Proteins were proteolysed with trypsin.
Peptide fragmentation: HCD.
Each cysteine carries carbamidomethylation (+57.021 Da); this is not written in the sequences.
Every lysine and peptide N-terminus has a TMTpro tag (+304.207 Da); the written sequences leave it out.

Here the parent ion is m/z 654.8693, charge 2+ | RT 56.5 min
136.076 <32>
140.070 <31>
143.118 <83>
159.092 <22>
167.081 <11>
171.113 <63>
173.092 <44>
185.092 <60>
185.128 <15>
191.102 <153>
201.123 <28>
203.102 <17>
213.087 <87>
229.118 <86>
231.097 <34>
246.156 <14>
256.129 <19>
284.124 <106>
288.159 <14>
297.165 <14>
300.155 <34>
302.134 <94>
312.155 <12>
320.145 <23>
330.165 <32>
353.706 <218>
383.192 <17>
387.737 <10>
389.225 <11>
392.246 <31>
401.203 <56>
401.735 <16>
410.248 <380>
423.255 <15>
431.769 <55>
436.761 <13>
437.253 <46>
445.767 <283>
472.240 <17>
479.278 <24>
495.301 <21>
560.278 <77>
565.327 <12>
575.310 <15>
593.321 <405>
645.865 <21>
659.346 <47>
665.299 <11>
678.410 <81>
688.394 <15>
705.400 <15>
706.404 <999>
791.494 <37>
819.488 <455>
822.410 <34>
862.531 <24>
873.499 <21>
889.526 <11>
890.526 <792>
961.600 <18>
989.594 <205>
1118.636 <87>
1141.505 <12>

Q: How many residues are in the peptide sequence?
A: Residue count: 10.

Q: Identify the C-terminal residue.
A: That is alanine (A).

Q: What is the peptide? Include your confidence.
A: SSNLLAVETA
Probability: 99%

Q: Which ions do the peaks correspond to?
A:
mz,ion
143.12,int. AV-CO
171.11,int. AV
173.09,y2-H2O
185.13,int. LA
191.10,y2
201.12,int. VE-CO
203.10,int. ET-CO
213.09,int. ET-H2O
229.12,int. VE
231.10,int. ET
300.16,int. AVE
302.13,y3-H2O
312.16,int. VET-H2O
320.15,y3
330.17,int. VET
392.25,b1
401.20,y4-H2O
472.24,y5-H2O
479.28,b2
565.33,a3
575.31,b3-H2O
593.32,b3
645.87,parent-H2O++
678.41,a4
688.39,b4-H2O
706.40,b4
791.49,a5
819.49,b5
862.53,a6
873.50,b6-NH3
890.53,b6
961.60,a7
989.59,b7
1118.64,b8

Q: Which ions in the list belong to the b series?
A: b1, b2, b3, b4, b5, b6, b7 and b8.

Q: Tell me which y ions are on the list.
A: y2 and y3.

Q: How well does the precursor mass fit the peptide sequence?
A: We calculate m/z 654.8701, so the error is -1.3 ppm.

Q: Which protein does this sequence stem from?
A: ADP-ribosylation factor-like protein 6-interacting protein 1 (Arl6ip1, Q9JKW0), residues 8 to 17.